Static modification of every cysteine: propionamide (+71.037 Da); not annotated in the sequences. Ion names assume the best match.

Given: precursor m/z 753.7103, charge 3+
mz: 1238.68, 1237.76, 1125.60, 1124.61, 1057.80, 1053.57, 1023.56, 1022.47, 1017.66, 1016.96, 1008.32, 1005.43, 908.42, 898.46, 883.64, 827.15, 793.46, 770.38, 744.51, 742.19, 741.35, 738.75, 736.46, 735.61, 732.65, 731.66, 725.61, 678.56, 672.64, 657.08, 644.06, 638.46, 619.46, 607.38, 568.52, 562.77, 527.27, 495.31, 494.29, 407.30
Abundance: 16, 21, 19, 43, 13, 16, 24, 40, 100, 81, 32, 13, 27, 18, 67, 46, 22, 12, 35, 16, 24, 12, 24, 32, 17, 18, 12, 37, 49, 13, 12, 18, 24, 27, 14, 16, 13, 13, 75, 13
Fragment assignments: 407.30 y3; 494.29 y4; 607.38 y5; 736.46 y6; 793.46 y7; 908.42 y8; 1022.47 y9; 568.52 y10^2; 1016.96 y19^2; 638.46 b6; 1053.57 b10; 527.27 b10^2; 1124.61 b11; 562.77 b11^2; 1237.76 b12; 619.46 b12^2; 827.15 b16^2; 883.64 b17^2; 1005.43 y9-NH3; 495.31 y4 M+1; 1023.56 y9 M+1; 1125.60 b11 M+1; 1238.68 b12 M+1
Candidates: {"IIPNEASQEAALNN(+0.98)GEISLM(+15.99)K": "good, 95%"}
Modified residues: deamidation on N14 and oxidation on M20
Mass error: -0.4 ppm
Matched intensity: 60%
Bond coverage: 11 of 20
Protein match: ABC-type transport system, oligopeptide-family solute-binding protein (appA, Q183A6)
Location: 233-253
Protein's organism: Clostridioides difficile

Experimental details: The specimen is from Clostridioides difficile 630. Experimental condition: strain: 630Δerm; material: cells; extract: cytosolic protein fraction; medium: brain heart infusion (BHI) complex medium; time: late exponential phase; internal standard: 15N-labelled cells grown on 15N-CDCM. Proteolysis was carried out with trypsin. For these measurements the instrument was LTQ Orbitrap Velos and fragmentation was done by CID. Expect fragment mass errors of up to 0.5 m/z.